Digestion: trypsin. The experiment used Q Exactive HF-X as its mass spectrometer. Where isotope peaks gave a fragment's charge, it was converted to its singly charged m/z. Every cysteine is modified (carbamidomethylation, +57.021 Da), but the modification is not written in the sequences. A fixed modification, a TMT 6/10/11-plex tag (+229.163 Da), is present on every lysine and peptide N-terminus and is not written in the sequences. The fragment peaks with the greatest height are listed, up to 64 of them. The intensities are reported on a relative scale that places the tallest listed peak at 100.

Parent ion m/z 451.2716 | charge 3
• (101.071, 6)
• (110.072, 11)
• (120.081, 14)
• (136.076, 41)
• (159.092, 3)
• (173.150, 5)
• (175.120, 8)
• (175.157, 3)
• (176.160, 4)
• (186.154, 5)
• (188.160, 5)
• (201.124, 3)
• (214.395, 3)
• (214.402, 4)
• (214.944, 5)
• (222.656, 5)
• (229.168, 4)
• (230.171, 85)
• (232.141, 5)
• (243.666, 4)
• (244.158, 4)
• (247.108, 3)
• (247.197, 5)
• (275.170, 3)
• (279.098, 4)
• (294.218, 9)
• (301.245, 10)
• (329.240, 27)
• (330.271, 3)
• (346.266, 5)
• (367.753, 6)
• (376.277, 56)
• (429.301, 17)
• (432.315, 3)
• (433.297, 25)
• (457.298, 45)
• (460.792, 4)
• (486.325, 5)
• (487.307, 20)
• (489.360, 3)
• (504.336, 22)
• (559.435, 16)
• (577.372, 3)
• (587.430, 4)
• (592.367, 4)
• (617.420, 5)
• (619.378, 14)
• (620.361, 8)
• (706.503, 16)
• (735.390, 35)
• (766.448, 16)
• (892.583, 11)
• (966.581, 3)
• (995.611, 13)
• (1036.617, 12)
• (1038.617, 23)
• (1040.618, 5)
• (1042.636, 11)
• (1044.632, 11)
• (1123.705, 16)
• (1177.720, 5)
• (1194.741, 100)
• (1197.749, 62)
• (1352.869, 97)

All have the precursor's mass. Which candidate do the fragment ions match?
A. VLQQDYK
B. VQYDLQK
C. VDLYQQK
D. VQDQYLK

Answer: B (VQYDLQK).

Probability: 0.99
Ions assigned: 230.171 = intact tag; 376.277 = y1; 457.298 = b2; 136.076 = Y immonium; 735.390 = b4; 329.240 = b1; 504.336 = y2; 487.307 = y2-NH3; 429.301 = a2; 301.245 = a1; 620.361 = b3; 101.071 = Q immonium; 617.420 = y3; 486.325 = y2-H2O; 244.158 = y2-NH3++; 592.367 = a3